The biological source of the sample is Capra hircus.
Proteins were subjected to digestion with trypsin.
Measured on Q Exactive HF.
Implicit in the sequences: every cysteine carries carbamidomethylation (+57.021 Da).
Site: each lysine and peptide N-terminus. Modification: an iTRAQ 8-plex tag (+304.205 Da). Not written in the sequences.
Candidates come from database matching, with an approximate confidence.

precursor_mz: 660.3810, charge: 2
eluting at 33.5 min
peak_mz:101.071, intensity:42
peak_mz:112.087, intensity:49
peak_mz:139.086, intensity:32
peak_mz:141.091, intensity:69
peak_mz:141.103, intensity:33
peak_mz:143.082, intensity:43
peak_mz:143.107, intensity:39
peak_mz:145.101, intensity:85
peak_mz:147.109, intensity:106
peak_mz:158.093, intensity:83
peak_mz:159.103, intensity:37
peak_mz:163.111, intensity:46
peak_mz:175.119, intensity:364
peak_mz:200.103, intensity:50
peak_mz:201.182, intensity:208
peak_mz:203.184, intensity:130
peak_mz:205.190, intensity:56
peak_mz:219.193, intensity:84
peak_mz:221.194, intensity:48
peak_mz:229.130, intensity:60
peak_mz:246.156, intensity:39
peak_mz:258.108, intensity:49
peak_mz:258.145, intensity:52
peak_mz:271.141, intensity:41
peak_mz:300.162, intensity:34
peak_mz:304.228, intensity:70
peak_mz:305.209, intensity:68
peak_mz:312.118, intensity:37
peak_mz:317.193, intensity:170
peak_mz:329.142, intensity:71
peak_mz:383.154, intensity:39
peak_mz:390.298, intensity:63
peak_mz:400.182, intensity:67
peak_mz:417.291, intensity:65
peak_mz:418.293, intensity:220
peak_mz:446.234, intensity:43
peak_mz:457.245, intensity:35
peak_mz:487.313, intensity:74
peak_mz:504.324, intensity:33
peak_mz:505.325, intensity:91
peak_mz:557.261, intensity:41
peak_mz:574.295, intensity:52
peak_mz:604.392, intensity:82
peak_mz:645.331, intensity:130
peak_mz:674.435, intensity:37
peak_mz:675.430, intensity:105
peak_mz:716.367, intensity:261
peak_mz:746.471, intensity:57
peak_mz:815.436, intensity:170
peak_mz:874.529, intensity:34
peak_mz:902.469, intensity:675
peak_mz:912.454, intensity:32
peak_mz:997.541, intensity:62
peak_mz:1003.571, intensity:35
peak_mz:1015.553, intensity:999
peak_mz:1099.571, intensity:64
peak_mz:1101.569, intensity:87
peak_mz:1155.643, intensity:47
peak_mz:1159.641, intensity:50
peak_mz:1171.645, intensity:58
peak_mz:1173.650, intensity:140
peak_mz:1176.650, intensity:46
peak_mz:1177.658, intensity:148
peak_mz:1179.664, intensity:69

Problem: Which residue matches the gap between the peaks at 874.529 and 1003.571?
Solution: The step is 129.042; glutamate (E) has residue mass 129.043 and matches it.

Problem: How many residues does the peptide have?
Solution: 10 residues long.

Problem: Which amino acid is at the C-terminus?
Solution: That is arginine (R).

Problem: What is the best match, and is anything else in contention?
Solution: LSVAAQEAAR
Match probability: 0.99
Other possibilities: none close

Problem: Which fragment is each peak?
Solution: [(902.469, "y9"), (175.119, "y1"), (716.367, "y7"), (418.293, "b1"), (317.193, "y3"), (815.436, "y8"), (645.331, "y6"), (675.430, "b4"), (505.325, "b2"), (158.093, "y1-NH3"), (604.392, "b3"), (487.313, "b2-H2O"), (400.182, "int(AAQE)"), (390.298, "a1"), (229.130, "y2-NH3"), (746.471, "b5"), (258.145, "int(SVA)"), (574.295, "y5"), (200.103, "int(AQ)"), (112.087, "immonium R-NH3"), (258.108, "int(QE)"), (446.234, "y4"), (143.082, "int(AA)"), (101.071, "immonium Q"), (271.141, "int(AAQ)"), (246.156, "y2"), (1003.571, "b7"), (874.529, "b6")]

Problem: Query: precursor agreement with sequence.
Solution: The m/z should be 660.3829 in theory, so the error is -2.8 ppm.